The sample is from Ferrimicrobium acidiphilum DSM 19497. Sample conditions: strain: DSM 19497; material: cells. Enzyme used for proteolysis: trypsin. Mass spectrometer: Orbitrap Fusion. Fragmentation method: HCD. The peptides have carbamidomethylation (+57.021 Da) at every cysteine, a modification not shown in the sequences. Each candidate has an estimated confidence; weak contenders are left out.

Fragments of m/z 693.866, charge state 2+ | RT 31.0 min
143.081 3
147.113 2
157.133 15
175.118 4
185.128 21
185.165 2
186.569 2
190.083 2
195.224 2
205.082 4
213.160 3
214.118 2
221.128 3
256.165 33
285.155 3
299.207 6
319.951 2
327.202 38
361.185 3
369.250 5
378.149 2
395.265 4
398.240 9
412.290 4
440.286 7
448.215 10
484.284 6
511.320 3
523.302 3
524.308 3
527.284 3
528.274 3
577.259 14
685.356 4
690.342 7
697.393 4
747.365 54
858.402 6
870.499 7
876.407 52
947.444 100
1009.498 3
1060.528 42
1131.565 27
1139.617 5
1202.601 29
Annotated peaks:
- y1, 175.118
- y3, 361.185
- y4, 448.215
- y5, 577.259
- y6, 690.342
- y7, 747.365
- y8, 876.407
- y9, 947.444
- y10, 1060.528
- y11, 1131.565
- y12, 1202.601
- b2, 185.128
- b3, 256.165
- b4, 327.202
- b5, 440.286
- b6, 511.320
- b8, 697.393
- y8-H2O, 858.402
- a2, 157.133
- a4, 299.207
- a5, 412.290
- parent-NH3++, 685.356
- internal AA, 143.081
- internal IAAL, 369.250
Candidates:
1. AIAALAEGIESGER (99%)
Formula: C58H99N17O22
Monoisotopic mass: 1385.7151 Da
Matched intensity: 87%
Cleavages seen: 11 of 13
Order taken from the database: A1-I2, G12-E13